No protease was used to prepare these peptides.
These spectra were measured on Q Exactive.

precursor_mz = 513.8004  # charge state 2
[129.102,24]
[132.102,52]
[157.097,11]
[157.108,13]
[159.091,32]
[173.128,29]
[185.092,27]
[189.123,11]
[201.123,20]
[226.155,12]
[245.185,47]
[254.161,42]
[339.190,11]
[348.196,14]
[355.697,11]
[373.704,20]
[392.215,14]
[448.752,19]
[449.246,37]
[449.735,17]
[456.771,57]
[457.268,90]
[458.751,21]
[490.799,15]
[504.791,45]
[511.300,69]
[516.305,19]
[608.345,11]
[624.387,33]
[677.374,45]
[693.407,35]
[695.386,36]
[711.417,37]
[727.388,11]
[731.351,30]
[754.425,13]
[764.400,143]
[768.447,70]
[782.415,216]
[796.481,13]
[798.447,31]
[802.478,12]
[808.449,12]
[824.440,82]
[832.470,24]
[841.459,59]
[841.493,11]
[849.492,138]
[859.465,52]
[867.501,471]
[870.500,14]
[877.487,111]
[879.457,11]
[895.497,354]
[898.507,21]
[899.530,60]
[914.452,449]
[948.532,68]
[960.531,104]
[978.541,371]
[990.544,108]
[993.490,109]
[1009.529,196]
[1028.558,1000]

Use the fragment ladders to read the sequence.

Converting the precursor at m/z 513.8004 (2+) to neutral mass gives 1025.586 Da.

Starting from water plus a proton (19.018), the y series reads from the C-terminus:
y1 132.102: +113.084 = L/I
y2 245.185: +113.083 = L/I
y 516.305: +271.120 = a mass that would fit D + R
y 870.500: +354.195 = a gap, not read here
The last y ion falls 156.09 short of MH+, which corresponds to R

b series, read from the N-terminus, starting from a proton (1.007):
b2 254.161: +253.154 = a mass that would fit P + R
b4 511.300: +257.139 = a mass that would fit E + K, or R + T
b5 608.345: +97.045 = P
b6 695.386: +87.041 = S
b7 782.415: +87.029 = S
b8 895.497: +113.082 = L/I
The gap from the last b ion to the whole peptide (MH+, less water) is 113.09, which corresponds to L/I

From b 254.161, y 870.500 and the neutral mass: 97.06 = P

That gives RP<gap 257.139>PSSLL; these steps do not settle the rest. L is written for L/I.

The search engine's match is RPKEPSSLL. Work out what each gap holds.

- KE: calculated 257.138, observed 257.139
Calculated mass 1025.587 Da; observed 1025.586 Da.

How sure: 0.99
Peak annotations: 132.102 y1 | 245.185 y2 | 254.161 b2 | 339.190 b6-H2O^2 | 348.196 b6^2 | 504.791 precursor-H2O^2 | 511.300 b4 | 516.305 y5 | 608.345 b5 | 677.374 b6-H2O | 695.386 b6 | 754.425 a7 | 764.400 b7-H2O | 782.415 b7 | 867.501 a8 | 870.500 y8 | 877.487 b8-H2O | 895.497 b8